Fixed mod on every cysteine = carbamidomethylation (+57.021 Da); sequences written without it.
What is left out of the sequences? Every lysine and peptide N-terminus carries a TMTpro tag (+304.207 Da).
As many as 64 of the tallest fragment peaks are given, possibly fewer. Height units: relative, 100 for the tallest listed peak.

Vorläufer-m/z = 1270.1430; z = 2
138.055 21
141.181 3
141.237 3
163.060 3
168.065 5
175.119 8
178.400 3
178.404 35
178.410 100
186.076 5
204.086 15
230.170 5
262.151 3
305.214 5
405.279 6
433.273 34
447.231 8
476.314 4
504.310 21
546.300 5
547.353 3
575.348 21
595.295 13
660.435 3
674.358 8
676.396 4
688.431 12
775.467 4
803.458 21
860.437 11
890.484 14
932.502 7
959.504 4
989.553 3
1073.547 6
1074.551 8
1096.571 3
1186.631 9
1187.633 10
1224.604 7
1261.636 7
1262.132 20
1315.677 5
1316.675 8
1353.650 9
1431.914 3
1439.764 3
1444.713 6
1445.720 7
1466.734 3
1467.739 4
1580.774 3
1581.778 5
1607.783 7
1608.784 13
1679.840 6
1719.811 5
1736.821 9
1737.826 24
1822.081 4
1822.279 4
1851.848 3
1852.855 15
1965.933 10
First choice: QAALDEYEELNVWQVNASR
Confidence: confident
Formula: C105[13C]7H172N28[15N]2O37
Monoisotopic mass: 2538.2675 Da
Error: +1.5 ppm
Explained intensity: 53%
Protein: DNA replication licensing factor MCM7 (MCM7, P33993)
Peptide ends: one end was not made by the enzyme
Explained peaks: 175.119 is y1; 262.151 is y2; 305.214 is whole tag; 405.279 is a1; 433.273 is b1; 447.231 is y4; 476.314 is a2; 504.310 is b2; 546.300 is y5; 547.353 is a3; 575.348 is b3; 660.435 is a4; 674.358 is y6; 688.431 is b4; 775.467 is a5; 803.458 is b5; 860.437 is y7; 932.502 is b6; 959.504 is y8; 1073.547 is y9; 1074.551 is y9 13C; 1186.631 is y10; 1187.633 is y10 13C; 1224.604 is b8; 1261.636 is parent-NH3 2+; 1262.132 is parent-NH3 2+ 13C; 1315.677 is y11; 1353.650 is b9; 1444.713 is y12; 1445.720 is y12 13C; 1466.734 is b10; 1467.739 is b10 13C; 1580.774 is b11; 1581.778 is b11 13C; 1607.783 is y13; 1608.784 is y13 13C; 1679.840 is b12; 1719.811 is y14-NH3; 1736.821 is y14; 1851.848 is y15

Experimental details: Species of origin: Homo sapiens. Recorded for this sample: strain: HCT116; material: cell lysate; extract: soluble fraction after 48-58 °C heat gradient; multiplexed treatments: water control, O-acetyl-ADP-ribose, ADP-ribose, nicotinamide, NAD, AMP (1 mM each). Cleavage enzyme: trypsin. The instrument in this experiment was Orbitrap Fusion Lumos; ions were fragmented by HCD.